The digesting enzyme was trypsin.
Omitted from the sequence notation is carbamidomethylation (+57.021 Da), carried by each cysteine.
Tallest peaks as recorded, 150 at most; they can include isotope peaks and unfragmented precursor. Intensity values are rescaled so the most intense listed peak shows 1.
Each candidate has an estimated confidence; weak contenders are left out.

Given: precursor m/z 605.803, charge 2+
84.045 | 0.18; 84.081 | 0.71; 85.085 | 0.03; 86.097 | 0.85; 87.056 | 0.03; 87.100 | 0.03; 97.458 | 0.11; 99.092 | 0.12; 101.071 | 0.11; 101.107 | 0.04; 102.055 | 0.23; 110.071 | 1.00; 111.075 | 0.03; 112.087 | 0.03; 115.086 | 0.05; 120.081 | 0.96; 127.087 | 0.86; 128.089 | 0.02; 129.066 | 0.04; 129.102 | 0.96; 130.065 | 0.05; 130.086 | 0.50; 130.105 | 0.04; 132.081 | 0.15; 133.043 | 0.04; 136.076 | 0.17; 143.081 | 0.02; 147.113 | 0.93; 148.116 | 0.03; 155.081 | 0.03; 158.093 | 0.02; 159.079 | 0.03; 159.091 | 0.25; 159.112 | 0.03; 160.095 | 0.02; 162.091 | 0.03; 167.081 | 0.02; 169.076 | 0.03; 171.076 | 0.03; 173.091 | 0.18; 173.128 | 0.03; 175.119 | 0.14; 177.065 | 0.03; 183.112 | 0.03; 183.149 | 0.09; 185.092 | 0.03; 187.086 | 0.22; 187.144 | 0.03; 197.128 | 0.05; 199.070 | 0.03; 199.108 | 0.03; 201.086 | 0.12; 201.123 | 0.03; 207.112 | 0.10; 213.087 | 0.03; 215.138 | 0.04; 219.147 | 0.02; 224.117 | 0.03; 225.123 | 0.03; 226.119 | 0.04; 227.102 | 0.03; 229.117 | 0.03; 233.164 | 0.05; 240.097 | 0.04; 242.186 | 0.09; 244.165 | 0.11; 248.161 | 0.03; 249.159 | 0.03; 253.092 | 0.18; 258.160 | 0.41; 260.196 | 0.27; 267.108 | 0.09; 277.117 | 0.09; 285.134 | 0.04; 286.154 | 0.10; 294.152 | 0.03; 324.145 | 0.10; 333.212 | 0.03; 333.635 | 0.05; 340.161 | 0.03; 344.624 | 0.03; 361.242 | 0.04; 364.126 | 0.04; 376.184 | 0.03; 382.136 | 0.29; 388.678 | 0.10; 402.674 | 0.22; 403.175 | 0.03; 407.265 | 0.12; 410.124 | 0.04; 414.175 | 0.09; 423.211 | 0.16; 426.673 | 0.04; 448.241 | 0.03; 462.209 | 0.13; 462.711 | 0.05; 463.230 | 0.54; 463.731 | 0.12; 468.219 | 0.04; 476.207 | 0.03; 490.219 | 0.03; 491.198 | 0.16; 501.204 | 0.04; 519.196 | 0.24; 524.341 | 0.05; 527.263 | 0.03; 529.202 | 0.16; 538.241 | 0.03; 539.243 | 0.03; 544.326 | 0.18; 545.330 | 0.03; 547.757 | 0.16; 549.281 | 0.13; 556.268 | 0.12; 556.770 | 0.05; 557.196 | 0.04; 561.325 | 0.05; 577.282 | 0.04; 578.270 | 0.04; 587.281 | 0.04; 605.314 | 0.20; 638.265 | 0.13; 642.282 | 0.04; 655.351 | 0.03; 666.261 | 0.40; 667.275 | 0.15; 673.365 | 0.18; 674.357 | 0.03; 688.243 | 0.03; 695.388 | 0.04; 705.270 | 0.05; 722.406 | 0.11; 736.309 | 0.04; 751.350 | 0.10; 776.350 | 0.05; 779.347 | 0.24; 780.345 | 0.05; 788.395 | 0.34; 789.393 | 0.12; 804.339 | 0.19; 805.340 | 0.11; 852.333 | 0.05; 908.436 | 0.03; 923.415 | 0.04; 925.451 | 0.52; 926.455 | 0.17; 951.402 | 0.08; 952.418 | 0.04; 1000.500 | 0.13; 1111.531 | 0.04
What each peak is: imm E-18 84.045; imm K-17 84.081; imm K-17 13C 85.085; imm L/I 86.097; imm L/I 13C 87.100; imm K 101.107; imm E 102.055; imm H 110.071; imm H 13C 111.075; imm F 120.081; y1-18 129.102; y1-17 130.086; y1-18 13C 130.105; y1 147.113; y1 13C 148.116; imm W 159.091; imm W 13C 160.095; y2-18 242.186; internal HD 253.092; a2 258.160; y2 260.196; internal EH 267.108; internal HF 285.134; b2 286.154; internal WH 324.145; internal HDE-18 364.126; internal HDE 382.136; b6^2 402.674; b6^2 13C 403.175; y3 407.265; internal EHF 414.175; b3 423.211; y7^2 463.230; y7^2 13C 463.731; b7^2 476.207; internal HDEH 519.196; internal EHFI 527.263; internal DEHF 529.202; b4 538.241; y4 544.326; y4 13C 545.330; y8-17^2 547.757; y8^2 556.268; y8^2 13C 556.770; y5-18 655.351; b5 667.275; y5 673.365; a6 776.350; y6 788.395; y6 13C 789.393; b6 804.339; b6 13C 805.340; a7 923.415; y7 925.451; y7 13C 926.455; b7 951.402; y8 1111.531
Call: VWHDEHFIK
Posterior probability: 0.99
Mods: none
Molecular formula: C58H79N15O14
Matched intensity: 65%
Backbone bonds with an ion: 8 of 8
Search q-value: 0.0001
Measured neutral mass: 1209.591 Da
Residues the ladder does not order: none